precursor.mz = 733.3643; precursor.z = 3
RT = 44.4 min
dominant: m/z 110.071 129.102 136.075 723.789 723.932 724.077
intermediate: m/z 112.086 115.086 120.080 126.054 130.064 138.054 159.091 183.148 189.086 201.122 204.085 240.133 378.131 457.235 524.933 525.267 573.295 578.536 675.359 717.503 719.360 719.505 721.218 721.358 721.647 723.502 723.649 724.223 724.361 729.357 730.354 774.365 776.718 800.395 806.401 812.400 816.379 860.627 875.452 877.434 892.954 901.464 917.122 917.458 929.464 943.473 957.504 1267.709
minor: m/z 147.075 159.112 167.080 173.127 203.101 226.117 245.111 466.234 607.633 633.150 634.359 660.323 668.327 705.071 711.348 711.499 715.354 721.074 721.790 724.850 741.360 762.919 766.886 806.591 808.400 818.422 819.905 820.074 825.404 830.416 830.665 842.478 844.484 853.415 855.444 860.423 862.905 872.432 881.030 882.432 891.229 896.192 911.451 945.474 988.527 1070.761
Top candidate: TVWSEIGKGFLDGSLDKNMT
Conf.: 90%
Other contenders: none found
PTMs: none
Precursor mass error: -0.7 ppm
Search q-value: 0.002
Protein: Cytochrome P450 20A1 (CYP20A1, Q6UW02)
Location: 200-219
Protein's organism: Homo sapiens
Residues whose order the peaks leave open: T1-V2, W3-S4, E5-K8, G9-G13, L15-D16, N18-T20
Ion assignments: 721.358 = y6, 917.458 = b17(2+), 120.080 = immonium F, 730.354 = b14-H2O(2+), 159.091 = immonium W, 901.464 = b8, 201.122 = b2, 862.905 = y16(2+), 808.400 = y7, 173.127 = a2, 853.415 = b16(2+)

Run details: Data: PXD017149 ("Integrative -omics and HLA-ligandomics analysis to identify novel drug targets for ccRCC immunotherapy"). The sample was taken from Homo sapiens. Sample conditions: material: tumor tissue; clinical group: clear cell renal cell carcinoma; extract: HLA class II peptides (Tü39 and L243 immunoprecipitation). Keep in mind that nobody digested this sample with a protease before measuring it. The instrument in this experiment was LTQ Orbitrap; ions were fragmented by HCD.